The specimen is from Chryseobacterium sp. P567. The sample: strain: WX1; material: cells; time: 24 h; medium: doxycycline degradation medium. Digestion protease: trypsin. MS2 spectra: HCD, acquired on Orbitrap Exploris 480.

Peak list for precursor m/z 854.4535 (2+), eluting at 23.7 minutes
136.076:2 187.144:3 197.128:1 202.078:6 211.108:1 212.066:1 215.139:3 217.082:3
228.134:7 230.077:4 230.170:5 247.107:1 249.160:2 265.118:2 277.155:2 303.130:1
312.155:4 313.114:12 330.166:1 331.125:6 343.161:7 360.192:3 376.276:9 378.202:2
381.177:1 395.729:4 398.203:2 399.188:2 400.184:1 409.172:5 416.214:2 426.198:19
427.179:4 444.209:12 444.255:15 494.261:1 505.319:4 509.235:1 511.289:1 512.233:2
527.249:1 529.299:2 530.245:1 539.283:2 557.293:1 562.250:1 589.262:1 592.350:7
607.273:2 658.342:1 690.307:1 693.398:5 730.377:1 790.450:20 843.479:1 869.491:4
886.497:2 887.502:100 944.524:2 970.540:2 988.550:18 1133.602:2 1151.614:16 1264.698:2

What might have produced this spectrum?
1) INDTIYTPPTSEK(tmt) 99%

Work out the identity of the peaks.
887.502: y6, 790.450: y5, 426.198: b4-H2O, 988.550: y7, 1151.614: y8, 444.255: y6^2+, 313.114: internal-NDT-H2O, 444.209: b4, 376.276: y1, 343.161: b3, 592.350: y3, 228.134: b2, 331.125: internal-NDT, 693.398: y4, 230.170: whole tag, 230.077: internal-ND, 869.491: y6-H2O, 312.155: internal-DTI-H2O, 505.319: y2, 427.179: b4-NH3, 217.082: internal-DT, 360.192: internal-TIY-H2O, 215.139: internal-TI, 187.144: internal-TI-CO, 378.202: internal-TIY, 1133.602: y8-H2O, 136.076: Imm-Y, 1264.698: y9, 265.118: internal-YT, 539.283: b5-H2O, 277.155: internal-IY, 249.160: internal-IY-CO, 970.540: y7-H2O, 512.233: internal-PPTSE, 529.299: a5, 416.214: a4, 211.108: b2-NH3, 557.293: b5, 330.166: internal-DTI, 197.128: internal-TI-H2O, 247.107: internal-YT-H2O